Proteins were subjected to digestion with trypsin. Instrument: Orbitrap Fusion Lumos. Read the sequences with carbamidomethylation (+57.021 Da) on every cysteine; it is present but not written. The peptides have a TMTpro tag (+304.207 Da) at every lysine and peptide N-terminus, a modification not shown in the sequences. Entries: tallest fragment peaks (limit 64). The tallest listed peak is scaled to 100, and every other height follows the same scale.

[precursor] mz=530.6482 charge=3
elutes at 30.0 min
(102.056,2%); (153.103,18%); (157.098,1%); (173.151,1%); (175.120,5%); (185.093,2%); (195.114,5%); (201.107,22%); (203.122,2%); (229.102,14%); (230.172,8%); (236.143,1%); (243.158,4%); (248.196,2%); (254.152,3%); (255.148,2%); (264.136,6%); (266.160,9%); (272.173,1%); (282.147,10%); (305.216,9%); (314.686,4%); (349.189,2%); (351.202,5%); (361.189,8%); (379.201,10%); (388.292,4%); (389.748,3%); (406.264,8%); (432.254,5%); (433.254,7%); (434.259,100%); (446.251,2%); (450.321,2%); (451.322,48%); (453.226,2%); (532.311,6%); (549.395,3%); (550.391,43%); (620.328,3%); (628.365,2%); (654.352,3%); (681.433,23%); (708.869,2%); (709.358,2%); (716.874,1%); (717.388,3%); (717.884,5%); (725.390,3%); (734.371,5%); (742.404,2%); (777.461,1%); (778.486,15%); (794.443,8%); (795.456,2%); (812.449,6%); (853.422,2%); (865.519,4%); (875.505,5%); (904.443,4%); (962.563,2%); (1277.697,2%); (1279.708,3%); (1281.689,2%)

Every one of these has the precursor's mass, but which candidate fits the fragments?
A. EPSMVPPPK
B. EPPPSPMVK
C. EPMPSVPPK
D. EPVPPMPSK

The answer is B, EPPPSPMVK. The b and y ion matches total 2 for A, 10 for B, 2 for C and 3 for D.

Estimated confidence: 0.99
Ion assignments:
434.259 b(1)+
451.322 y(1)+
550.391 y(2)+
681.433 y(3)+
201.107 int PM-CO
778.486 y(4)+
229.102 int PM
379.201 int PPPS
282.147 int PPS
305.216 whole tag
406.264 a(1)+
794.443 b(5)-H2O+
812.449 b(5)+
264.136 int PPS-H2O
195.114 int PP
865.519 y(5)+
389.748 y(4)++
185.093 int PS
628.365 b(3)+
962.563 y(6)+
102.056 E immonium
157.098 int PS-CO